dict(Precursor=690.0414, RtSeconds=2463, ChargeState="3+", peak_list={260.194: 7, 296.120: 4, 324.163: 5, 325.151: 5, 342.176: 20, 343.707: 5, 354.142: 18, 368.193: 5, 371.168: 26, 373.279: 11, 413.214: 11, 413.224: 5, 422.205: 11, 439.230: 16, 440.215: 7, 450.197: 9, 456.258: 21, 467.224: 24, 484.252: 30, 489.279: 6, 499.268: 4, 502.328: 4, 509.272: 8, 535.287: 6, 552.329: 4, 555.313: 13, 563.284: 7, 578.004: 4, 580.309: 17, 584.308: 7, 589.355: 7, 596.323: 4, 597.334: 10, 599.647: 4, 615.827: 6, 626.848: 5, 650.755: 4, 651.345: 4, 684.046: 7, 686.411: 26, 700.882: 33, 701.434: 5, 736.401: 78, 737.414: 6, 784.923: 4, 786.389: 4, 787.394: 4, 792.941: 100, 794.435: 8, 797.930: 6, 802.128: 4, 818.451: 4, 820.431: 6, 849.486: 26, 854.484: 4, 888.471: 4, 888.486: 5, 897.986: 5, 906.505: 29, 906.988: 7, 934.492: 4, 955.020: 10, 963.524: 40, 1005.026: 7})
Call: AANNLLAGLRGEAMPSELKL
Confidence: probable, 90%
PTMs: none; Mass error: -5.9 ppm; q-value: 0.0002; Order taken from the database: G8-L9, R10-G11, A13-M14, K19-L20
Peak annotations:
260.194  y2
342.176  NNL internal
343.707  y6^2
354.142  b4-17
371.168  b4
373.279  y3
413.214  ANNL internal
456.258  a5
467.224  b5-17
484.252  b5
489.279  b10-17^2
502.328  y4
509.272  y9^2
555.313  PSELK internal
580.309  b6-17
589.355  y5
597.334  b6
615.827  y11^2
651.345  b7-17
684.046  p-18^3
686.411  y6
700.882  y13^2
736.401  y14^2
792.941  y15^2
849.486  y16^2
888.486  y8
897.986  y17-17^2
906.505  y17^2
955.020  y18-17^2
963.524  y18^2

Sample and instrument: Sample origin: Mus musculus. The sample: material: kidney; extract: endogenous peptide extract. Undigested sample; no protease applied. The instrument used was timsTOF HT.